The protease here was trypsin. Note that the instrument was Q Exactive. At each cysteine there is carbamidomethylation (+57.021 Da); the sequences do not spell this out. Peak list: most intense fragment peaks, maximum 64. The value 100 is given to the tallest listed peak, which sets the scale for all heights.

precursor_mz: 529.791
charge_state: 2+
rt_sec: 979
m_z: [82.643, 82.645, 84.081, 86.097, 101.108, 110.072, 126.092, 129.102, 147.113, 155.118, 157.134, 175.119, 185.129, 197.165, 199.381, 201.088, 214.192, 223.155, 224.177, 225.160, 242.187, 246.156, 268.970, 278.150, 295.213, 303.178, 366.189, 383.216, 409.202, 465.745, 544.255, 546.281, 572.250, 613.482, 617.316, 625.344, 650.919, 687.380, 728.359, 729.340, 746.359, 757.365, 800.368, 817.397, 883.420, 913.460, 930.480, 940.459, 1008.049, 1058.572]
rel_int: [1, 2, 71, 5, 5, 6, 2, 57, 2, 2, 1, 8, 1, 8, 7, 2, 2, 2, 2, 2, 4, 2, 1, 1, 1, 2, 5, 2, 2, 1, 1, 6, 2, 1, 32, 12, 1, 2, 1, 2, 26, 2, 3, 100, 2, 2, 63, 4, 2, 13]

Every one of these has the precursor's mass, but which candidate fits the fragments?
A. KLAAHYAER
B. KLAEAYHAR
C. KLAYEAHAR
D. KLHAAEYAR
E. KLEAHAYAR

B, namely KLAEAYHAR. Totals of matched b and y ions: 7 for A, 11 for B, 9 for C, 7 for D and 8 for E.

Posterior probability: 0.99
Annotated peaks:
m/z 84.081: imm(K-NH3)
m/z 86.097: imm(L/I)
m/z 101.108: a1
m/z 110.072: imm(H)
m/z 157.134: LA-CO internal
m/z 175.119: y1
m/z 185.129: LA internal
m/z 201.088: AE internal
m/z 214.192: a2
m/z 224.177: b2-H2O
m/z 225.160: b2-NH3
m/z 242.187: b2
m/z 246.156: y2
m/z 295.213: b3-H2O
m/z 366.189: y3-NH3
m/z 383.216: y3
m/z 409.202: y7++
m/z 465.745: y8++
m/z 546.281: y4
m/z 617.316: y5
m/z 729.340: y6-NH3
m/z 746.359: y6
m/z 800.368: y7-NH3
m/z 817.397: y7
m/z 913.460: y8-NH3
m/z 930.480: y8
m/z 1058.572: p